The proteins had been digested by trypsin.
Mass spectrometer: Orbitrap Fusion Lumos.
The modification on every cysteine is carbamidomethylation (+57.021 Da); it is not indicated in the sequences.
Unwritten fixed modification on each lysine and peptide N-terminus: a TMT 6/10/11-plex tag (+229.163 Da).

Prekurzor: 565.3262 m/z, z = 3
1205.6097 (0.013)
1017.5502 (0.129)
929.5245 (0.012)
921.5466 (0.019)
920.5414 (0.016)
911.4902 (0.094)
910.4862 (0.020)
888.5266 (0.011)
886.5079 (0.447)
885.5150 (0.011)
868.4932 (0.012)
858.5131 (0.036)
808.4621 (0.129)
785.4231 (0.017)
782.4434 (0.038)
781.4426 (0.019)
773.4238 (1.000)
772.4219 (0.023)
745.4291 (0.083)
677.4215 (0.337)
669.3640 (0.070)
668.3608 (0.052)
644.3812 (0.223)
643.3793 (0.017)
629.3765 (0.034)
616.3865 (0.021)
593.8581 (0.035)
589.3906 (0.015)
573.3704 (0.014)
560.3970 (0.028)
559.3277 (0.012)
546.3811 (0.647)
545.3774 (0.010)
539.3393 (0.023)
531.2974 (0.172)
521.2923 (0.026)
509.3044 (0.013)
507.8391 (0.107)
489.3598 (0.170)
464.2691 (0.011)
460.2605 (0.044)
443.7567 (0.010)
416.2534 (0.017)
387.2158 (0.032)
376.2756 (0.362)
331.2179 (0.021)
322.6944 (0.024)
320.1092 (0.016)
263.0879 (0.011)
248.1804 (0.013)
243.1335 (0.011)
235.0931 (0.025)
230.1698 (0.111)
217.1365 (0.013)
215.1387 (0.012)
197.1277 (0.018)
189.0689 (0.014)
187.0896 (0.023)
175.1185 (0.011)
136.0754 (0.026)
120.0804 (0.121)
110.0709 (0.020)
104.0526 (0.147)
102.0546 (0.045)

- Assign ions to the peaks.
  376.2756 = y1, 489.3598 = y2, 546.3811 = y3, 677.4215 = y4, 808.4621 = y5, 921.5466 = y6, 331.2179 = b1, 460.2605 = b2, 531.2974 = b3, 644.3812 = b4, 773.4238 = b5, 886.5079 = b6, 1017.5502 = b7, 1205.6097 = b9, 868.4932 = b6-H2O, 616.3865 = a4, 745.4291 = a5, 858.5131 = a6, 559.3277 = parent-H2O³⁺, 189.0689 = int(MG), 215.1387 = int(LE-CO), 235.0931 = int(MM-CO), 243.1335 = int(LE), 263.0879 = int(MM), 320.1092 = int(MMG), 102.0546 = Imm-E, 104.0526 = Imm-M, 230.1698 = tag ion

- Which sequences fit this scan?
  TEALEIMMGLK [99%]

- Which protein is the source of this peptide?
  Microtubule-associated protein (MAP4, A0ABI8AQJ9), residues 239 to 249.